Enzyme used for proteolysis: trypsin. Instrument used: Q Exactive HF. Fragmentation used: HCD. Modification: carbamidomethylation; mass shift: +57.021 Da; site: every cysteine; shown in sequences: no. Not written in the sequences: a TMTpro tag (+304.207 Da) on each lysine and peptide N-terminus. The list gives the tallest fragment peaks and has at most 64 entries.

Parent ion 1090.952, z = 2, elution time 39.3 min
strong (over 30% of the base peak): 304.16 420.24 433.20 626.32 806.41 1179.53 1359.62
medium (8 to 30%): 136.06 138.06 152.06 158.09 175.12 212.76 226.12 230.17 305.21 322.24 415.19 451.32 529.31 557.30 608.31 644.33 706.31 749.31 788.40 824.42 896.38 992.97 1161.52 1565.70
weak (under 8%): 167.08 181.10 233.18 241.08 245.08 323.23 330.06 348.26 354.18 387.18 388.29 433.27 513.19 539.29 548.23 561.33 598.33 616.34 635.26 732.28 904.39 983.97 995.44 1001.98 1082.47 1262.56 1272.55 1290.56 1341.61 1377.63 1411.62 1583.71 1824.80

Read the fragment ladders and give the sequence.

For precursor m/z 1090.952 and charge 2+: neutral mass 2179.889 Da.

y series, read from the C-terminus, beginning at water plus a proton (19.018):
y1 175.12: +156.10 = R
y2 304.16: +129.04 = E
y3 433.20: +129.04 = E
y4 548.23: +115.03 = D
y5 635.26: +87.03 = S
y6 749.31: +114.05 = N
y7 896.38: +147.07 = F
y8 995.44: +99.06 = V
y9 1082.47: +87.03 = S
y10 1179.53: +97.06 = P
The last y ion falls 1001.37 short of MH+, which corresponds to an open gap

b ions read from the N-terminal end; the starting point is a proton (1.007):
b1 420.24: +419.23 = D with the terminal +304.21
b2 557.30: +137.06 = H

Between the cleavages of b 557.30 and y 1179.53, by the precursor mass: 445.07 = an open gap

That gives DH[445.07 Da]PSVFNSDEER; these steps do not settle the rest.

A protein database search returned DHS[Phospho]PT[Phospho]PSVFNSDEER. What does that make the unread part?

445.07: S[Phospho]PT[Phospho], 445.065 by calculation
The peptide's calculated mass is 2179.879 Da.

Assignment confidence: very high
What each peak is:
  158.09 y1-NH3
  175.12 y1
  245.08 int(DE)
  304.16 y2
  305.21 cleaved tag
  415.19 y3-H2O
  420.24 b1
  433.20 y3
  529.31 a2
  539.29 b2-H2O
  548.23 y4
  557.30 b2
  626.32 b3-H3PO4
  635.26 y5
  732.28 y6-NH3
  749.31 y6
  896.38 y7
  904.39 b5-H3PO4
  995.44 y8
  1082.47 y9
  1161.52 y10-H2O
  1179.53 y10
  1262.56 y11-H3PO4
  1359.62 y12-H3PO4